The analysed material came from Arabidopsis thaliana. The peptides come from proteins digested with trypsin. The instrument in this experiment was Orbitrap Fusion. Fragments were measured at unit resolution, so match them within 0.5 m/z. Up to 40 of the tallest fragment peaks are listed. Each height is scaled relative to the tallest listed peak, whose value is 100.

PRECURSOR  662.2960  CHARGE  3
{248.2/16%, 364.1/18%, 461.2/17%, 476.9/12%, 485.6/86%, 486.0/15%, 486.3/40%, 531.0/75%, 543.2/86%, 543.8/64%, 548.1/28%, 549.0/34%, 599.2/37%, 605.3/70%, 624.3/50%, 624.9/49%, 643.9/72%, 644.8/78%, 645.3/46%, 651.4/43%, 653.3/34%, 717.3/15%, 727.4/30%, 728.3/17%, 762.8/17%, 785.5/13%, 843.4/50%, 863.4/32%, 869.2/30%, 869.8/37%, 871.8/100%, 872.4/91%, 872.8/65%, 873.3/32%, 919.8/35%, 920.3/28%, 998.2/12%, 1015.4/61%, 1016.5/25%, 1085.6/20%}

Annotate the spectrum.
248.2  y2 +TK
461.2  y4 +NV
727.4  y6 +HE
364.1  y6^2+
485.6  y9^2+ +GAD
1085.6  y10 +D
543.2  y10^2+
843.4  y15^2+
871.8  y16^2+ +G
624.3  y17^3+ +K
599.2  b7
785.5  b8 +W
1015.4  b10 +DD
762.8  b15^2+
869.8  b17^2+ +NV
919.8  b18^2+ +T
476.9  y9-H2O^2+
728.3  y6 isotope
1016.5  b10 isotope

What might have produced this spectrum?
GGKGGNQWDDGADHENVTK
Match probability: 99%

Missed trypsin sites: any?
Uncut after K3; total 1.